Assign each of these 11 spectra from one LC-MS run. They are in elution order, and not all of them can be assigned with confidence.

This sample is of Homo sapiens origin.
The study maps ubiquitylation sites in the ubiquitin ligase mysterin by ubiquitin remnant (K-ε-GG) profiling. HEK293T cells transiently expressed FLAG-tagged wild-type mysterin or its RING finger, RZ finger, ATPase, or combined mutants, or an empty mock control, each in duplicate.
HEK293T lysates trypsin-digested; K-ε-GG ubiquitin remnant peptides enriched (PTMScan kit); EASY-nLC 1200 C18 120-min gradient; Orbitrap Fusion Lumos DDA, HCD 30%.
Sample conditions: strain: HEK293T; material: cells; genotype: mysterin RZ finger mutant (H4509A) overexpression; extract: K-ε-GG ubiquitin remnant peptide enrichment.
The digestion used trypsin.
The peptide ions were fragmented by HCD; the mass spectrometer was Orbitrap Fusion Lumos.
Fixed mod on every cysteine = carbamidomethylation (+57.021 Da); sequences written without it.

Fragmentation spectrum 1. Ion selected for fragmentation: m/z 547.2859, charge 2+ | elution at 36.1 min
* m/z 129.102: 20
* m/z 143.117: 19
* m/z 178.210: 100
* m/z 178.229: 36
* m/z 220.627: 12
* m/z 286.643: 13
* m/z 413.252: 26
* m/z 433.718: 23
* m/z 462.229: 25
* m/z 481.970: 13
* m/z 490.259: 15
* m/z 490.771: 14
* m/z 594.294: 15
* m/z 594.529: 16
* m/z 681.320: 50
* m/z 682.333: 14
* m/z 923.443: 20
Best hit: GLK[+114.0429]SGENFK
Confidence: fairly high
Modified residues: a diglycine remnant of ubiquitin on K3 | Monoisotopic mass: 1092.5564 Da | Precursor error: +0.8 ppm | Bonds covered: 3 of 8 | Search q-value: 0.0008 | Species: Homo sapiens
Labelled peaks: y1-H2O 129.102 | a2 143.117 | b3 413.252 | y7(2+) 462.229 | y5 594.294 | y6 681.320 | y7 923.443

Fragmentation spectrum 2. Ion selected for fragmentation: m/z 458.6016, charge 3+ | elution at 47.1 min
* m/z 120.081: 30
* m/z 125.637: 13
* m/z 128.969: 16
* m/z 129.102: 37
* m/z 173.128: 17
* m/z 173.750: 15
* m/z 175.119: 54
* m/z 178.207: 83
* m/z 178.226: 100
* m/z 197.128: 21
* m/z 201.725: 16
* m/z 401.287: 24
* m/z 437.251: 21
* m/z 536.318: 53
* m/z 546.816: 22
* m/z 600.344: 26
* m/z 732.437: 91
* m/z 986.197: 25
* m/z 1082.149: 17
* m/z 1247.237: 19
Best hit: IGQTK[+114.0429]PVVVYR
Confidence: fairly high
Modified residues: a diglycine remnant of ubiquitin on K5 | Monoisotopic mass: 1372.7827 Da | Precursor error: +0.2 ppm | Bonds covered: 4 of 10 | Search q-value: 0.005 | Species: Homo sapiens
Labelled peaks: y1 175.119 | y3 437.251 | y4 536.318 | b10(2+) 600.344 | y6 732.437

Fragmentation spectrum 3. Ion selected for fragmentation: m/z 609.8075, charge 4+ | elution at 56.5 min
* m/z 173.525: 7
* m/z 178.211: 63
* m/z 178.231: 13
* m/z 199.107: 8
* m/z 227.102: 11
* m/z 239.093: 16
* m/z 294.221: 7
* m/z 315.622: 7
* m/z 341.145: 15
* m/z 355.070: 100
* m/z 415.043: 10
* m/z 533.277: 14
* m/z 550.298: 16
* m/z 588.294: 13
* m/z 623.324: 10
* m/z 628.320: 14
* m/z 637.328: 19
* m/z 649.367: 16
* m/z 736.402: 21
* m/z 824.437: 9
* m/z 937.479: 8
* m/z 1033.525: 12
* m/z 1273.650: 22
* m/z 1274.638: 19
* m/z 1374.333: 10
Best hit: TPK[+114.0429]EKEEFAVPENSSVQQFK
Confidence: low
Alternatives: TPKEK[+114.0429]EEFAVPENSSVQQFK, low
Same sequence; the site is what is uncertain.
Labelled peaks, taking the likeliest candidate: b2 199.107 | internal PEN 341.145 | y4-NH3 533.277 | y4 550.298 | b10-H2O(2+) 628.320 | b10(2+) 637.328 | y5 649.367 | y6 736.402 | y8 937.479 | b10 1273.650

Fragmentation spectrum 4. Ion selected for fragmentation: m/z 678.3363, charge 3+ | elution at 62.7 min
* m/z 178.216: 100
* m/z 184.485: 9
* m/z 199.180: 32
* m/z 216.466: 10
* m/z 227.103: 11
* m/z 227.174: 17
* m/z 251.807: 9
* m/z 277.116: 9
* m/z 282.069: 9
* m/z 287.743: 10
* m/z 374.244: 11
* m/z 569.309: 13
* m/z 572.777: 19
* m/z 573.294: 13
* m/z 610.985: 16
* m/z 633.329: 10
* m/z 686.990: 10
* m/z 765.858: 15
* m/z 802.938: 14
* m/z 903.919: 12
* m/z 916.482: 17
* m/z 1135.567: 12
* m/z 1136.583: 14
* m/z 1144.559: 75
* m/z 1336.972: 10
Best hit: LLFEGAGSNPGDK[+114.0429]TLEDR
Confidence: fairly high
Modified residues: a diglycine remnant of ubiquitin on K13 | Monoisotopic mass: 2031.9861 Da | Precursor error: +0.5 ppm | Bonds covered: 5 of 17 | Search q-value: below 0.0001 | Species: Homo sapiens
Labelled peaks: a2 199.180 | b2 227.174 | internal FE 277.116 | b3 374.244 | y9(2+) 572.777 | y5 633.329 | y14(2+) 765.858 | y16(2+) 903.919 | y9 1144.559

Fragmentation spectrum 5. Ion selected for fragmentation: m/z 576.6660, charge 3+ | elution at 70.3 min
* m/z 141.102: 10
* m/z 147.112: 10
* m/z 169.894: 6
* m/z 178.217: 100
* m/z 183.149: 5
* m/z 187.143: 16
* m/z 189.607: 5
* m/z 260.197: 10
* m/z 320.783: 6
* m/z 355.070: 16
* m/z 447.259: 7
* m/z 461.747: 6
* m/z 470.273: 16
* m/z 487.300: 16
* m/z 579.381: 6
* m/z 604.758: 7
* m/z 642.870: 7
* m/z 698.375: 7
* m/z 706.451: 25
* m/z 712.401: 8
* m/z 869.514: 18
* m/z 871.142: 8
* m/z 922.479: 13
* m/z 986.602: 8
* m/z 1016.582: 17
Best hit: KQAAAK[+114.0429]FYSFLVLK
Confidence: fairly high
Modified residues: a diglycine remnant of ubiquitin on K6 | Monoisotopic mass: 1726.9770 Da | Precursor error: -0.5 ppm | Bonds covered: 6 of 13 | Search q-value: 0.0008
Labelled peaks: y1 147.112 | y2 260.197 | internal SFLV 447.259 | b5 470.273 | y6 706.451 | y7 869.514 | y8 1016.582

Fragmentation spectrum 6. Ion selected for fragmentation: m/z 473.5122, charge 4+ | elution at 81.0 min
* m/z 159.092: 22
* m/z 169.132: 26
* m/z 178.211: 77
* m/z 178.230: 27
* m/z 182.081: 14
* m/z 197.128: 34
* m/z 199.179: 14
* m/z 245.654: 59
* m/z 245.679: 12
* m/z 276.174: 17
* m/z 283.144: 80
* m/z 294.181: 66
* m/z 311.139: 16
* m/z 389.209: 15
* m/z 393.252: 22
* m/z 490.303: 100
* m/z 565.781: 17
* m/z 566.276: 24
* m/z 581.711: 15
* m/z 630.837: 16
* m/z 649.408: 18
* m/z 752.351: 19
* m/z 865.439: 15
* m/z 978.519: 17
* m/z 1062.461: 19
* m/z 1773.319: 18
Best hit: FYWGHK[+114.0429]EILIPVFK
Confidence: fairly high
Modified residues: a diglycine remnant of ubiquitin on K6 | Monoisotopic mass: 1890.0192 Da | Precursor error: +0.2 ppm | Bonds covered: 5 of 13 | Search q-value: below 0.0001 | Species: Homo sapiens
Labelled peaks: imm. W 159.092 | y3(2+) 197.128 | y4(2+) 245.654 | a2 283.144 | y2 294.181 | b2 311.139 | y3 393.252 | y4 490.303 | b7 1062.461

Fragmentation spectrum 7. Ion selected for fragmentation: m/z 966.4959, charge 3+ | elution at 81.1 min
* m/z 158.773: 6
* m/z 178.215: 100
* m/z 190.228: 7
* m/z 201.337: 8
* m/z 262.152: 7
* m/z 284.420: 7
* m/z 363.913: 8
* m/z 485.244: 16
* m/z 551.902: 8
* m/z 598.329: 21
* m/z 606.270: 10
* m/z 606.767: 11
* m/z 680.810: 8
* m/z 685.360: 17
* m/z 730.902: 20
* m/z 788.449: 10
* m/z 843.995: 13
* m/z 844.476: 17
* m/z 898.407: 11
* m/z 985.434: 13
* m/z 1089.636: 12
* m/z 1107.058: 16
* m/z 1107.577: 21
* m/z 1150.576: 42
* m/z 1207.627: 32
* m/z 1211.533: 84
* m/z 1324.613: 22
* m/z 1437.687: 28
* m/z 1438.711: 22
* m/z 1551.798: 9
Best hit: GGQK[+114.0429]ISPDTVLHLILPESPGSHEESR
Confidence: fairly high
Modified residues: a diglycine remnant of ubiquitin on K4 | Monoisotopic mass: 2896.4679 Da | Precursor error: -0.7 ppm | Bonds covered: 9 of 25 | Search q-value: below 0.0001 | Species: Homo sapiens
Labelled peaks: y2 262.152 | b4 485.244 | b5 598.329 | y11(2+) 606.270 | y11(2+) isotope 606.767 | b6 685.360 | b13(2+) 730.902 | b15(2+) 843.995 | y8 898.407 | y9 985.434 | y20(2+) 1107.058 | y21(2+) 1150.576 | y11 1211.533 | y12 1324.613 | y13 1437.687

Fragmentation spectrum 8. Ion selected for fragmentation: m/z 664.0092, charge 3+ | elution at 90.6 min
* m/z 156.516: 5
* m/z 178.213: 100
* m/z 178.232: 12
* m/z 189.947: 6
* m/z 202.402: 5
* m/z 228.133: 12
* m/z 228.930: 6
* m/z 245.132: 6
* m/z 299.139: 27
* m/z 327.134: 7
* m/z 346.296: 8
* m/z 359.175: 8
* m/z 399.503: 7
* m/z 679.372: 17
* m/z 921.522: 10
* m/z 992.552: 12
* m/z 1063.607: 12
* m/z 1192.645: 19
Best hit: YYMLNIEAAK[+114.0429]DLLYR
Confidence: fairly high
Modified residues: a diglycine remnant of ubiquitin on K10 | Monoisotopic mass: 1989.0030 Da | Precursor error: +1.4 ppm | Bonds covered: 6 of 14 | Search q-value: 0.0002 | Species: Homo sapiens
Labelled peaks: a2 299.139 | b2 327.134 | internal MLN 359.175 | y5 679.372 | y6 921.522 | y7 992.552 | y8 1063.607 | y9 1192.645

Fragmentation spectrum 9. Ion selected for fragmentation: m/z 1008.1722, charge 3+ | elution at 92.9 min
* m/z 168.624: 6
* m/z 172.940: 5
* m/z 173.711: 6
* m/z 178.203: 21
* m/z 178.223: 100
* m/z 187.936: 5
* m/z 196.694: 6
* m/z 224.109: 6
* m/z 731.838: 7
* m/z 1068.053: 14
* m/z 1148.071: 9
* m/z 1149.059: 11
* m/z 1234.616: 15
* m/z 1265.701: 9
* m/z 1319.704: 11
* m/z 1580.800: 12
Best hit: GGINLTATCPQSELDAETVK[+114.0429]SILAEYK
Confidence: very low
Alternatives: GGINLTATCPQSELDAETVKSILAEYK[+114.0429], very low
Same sequence; the site is what is uncertain.
Labelled peaks, taking the likeliest candidate: y18(2+) 1068.053 | y19(2+) 1148.071 | y10 1265.701 | y13 1580.800

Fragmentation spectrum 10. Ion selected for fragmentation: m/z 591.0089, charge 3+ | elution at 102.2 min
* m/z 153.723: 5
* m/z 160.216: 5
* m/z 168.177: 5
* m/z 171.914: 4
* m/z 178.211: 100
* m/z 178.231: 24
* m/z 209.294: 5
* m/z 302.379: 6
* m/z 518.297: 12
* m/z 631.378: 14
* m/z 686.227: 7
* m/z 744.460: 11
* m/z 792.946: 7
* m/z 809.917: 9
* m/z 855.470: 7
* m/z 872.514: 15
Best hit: WALSSLLQQLLK[+114.0429]EK
Confidence: medium
Alternatives: WALSSLLQQLLKEK[+114.0429], very low
Same sequence; the site is what is uncertain.
Species: Homo sapiens
Labelled peaks, taking the likeliest candidate: y3 518.297 | y4 631.378 | y5 744.460 | y6 872.514

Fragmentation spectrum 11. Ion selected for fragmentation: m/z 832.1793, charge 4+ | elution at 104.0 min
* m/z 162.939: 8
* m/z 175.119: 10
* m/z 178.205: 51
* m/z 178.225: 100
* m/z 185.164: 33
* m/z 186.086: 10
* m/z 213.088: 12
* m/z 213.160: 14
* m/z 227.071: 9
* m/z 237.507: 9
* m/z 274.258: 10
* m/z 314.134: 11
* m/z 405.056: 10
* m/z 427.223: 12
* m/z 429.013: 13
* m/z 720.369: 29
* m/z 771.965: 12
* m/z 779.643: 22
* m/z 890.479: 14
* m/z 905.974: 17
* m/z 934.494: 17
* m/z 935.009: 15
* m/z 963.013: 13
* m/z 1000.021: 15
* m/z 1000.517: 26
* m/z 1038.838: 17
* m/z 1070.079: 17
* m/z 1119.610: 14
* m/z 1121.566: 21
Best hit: VIPDTLTDMVNQMTEK[+114.0429]VGLVHGLPYVADR
Confidence: low
Labelled peaks: y1 175.119 | a2 185.164 | b2 213.160 | internal PDT 314.134 | y6 720.369 | y8 890.479 | y16(2+) 934.494 | y17(2+) 1000.021 | y17(2+) isotope 1000.517